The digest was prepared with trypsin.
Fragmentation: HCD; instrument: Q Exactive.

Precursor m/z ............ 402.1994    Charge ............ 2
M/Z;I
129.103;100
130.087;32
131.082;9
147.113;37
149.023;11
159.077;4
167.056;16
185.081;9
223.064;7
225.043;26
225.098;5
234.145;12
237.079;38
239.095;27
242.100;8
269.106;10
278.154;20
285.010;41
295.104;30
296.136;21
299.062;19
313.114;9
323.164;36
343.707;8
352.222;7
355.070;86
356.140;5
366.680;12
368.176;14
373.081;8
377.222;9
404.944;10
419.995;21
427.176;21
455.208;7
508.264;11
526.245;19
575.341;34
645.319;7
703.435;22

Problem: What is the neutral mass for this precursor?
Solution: 802.384 Da = 2 × (m/z − 1.00728).

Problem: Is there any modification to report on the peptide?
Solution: No modifications to list.

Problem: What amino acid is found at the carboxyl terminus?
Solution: That is lysine (K).

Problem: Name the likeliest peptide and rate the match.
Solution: {"ASHMVMK": "99%"}

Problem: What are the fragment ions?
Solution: 147.11 y1, 278.15 y2, 377.22 y3, 508.26 y4, 645.32 y5, 323.16 y5(2+), 366.68 y6(2+), 159.08 b2, 296.14 b3, 427.18 b4, 526.25 b5, 129.10 y1-H2O, 130.09 y1-NH3, 131.08 a2, 356.14 internal SHM, 368.18 internal HMV, 455.21 internal SHMV